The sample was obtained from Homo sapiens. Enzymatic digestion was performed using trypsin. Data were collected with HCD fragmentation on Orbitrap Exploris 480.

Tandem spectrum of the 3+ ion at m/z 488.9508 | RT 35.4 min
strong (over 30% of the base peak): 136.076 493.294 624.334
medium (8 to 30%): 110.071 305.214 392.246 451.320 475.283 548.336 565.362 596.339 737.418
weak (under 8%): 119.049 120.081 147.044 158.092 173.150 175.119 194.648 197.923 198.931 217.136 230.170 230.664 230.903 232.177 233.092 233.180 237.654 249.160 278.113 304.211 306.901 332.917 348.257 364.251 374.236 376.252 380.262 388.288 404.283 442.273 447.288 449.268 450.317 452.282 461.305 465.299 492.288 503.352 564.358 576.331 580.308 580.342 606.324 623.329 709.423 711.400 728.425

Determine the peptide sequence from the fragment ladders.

Precursor: m/z 488.9508; charge: 3+; neutral mass: 1463.831 Da.

y-ion series, C-terminus onward, starting at 19.018 (water plus a proton):
y1 451.320: +432.302 = K(+304.21)
y2 565.362: +114.042 = N
y3 728.425: +163.063 = Y
From the end of the y ladder to the whole peptide (MH+): 736.41 = a gap (residues unknown)

b series, read from the N-terminus, starting from a proton (1.007):
b1 392.246: +391.239 = S with the terminal +304.21
b2 493.294: +101.048 = T
b3 624.334: +131.040 = M
b4 737.418: +113.084 = L/I
Last b ion to MH+ minus water: 709.41 = a gap (residues unknown)

Assigned peptide (+304.21)-STMLYNK(+304.21), theoretical mass 1463.830 Da. The steps do not tell L from I, so the letters chosen there are not shown by the ladders.

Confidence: very high, 99%
Fragment annotation: 451.320: y1 +K(+304.21), 565.362: y2 +N, 728.425: y3 +Y, 392.246: b1 +(+304.21)-S, 493.294: b2 +T, 624.334: b3 +M, 737.418: b4 +L, 548.336: y2-NH3, 711.400: y3-NH3, 475.283: b2-H2O, 606.324: b3-H2O, 364.251: a1, 465.299: a2, 596.339: a3, 709.423: a4, 278.113: internal-YN, 136.076: Y immonium, 305.214: tag ion